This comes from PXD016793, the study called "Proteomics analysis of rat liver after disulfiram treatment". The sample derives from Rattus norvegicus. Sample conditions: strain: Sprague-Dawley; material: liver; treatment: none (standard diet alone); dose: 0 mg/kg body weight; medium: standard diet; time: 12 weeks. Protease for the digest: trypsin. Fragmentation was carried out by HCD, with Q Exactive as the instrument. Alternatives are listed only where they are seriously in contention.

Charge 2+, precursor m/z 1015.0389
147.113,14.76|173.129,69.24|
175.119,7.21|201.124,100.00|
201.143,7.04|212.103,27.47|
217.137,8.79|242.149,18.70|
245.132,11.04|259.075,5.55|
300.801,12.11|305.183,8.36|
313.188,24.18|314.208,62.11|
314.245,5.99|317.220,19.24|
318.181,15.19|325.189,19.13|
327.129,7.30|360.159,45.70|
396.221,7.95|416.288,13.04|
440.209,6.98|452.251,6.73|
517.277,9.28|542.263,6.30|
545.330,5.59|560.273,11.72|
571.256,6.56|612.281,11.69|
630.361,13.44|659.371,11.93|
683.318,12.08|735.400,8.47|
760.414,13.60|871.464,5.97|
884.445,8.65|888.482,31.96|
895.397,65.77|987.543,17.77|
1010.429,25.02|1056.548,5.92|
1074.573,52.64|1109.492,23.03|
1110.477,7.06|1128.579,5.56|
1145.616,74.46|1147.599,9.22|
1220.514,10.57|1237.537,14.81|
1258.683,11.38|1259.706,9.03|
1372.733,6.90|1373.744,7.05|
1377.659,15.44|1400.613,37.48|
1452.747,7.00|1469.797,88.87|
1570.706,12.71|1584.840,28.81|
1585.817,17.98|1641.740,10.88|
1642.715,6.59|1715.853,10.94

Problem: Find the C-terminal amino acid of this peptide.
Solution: K, that is, lysine.

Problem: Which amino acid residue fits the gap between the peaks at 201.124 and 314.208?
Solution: Between the peaks lies a gap of 113.084, matching leucine or isoleucine (L/I), for which the residue mass is 113.084.

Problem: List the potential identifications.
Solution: TVLMN[Deamidated]PNIASVQTNEVGLK - firm, 99%

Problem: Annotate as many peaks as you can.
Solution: 147.113 y1, 317.220 y3, 416.288 y4, 545.330 y5, 659.371 y6, 760.414 y7, 888.482 y8, 987.543 y9, 1074.573 y10, 1145.616 y11, 1258.683 y12, 1372.733 y13, 1469.797 y14, 735.400 y14^2, 1584.840 y15, 1715.853 y16, 201.124 b2, 314.208 b3, 560.273 b5, 884.445 b8, 871.464 y8-NH3, 1056.548 y10-H2O, 1128.579 y11-NH3, 1452.747 y14-NH3, 542.263 b5-H2O, 173.129 a2, 212.103 int. PN, 217.137 int. LM-CO, 245.132 int. LM, 325.189 int. PNI, 327.129 int. N[Deamidated]PN, 360.159 int. LMN[Deamidated], 396.221 int. PNIA, 1373.744 y13 iso1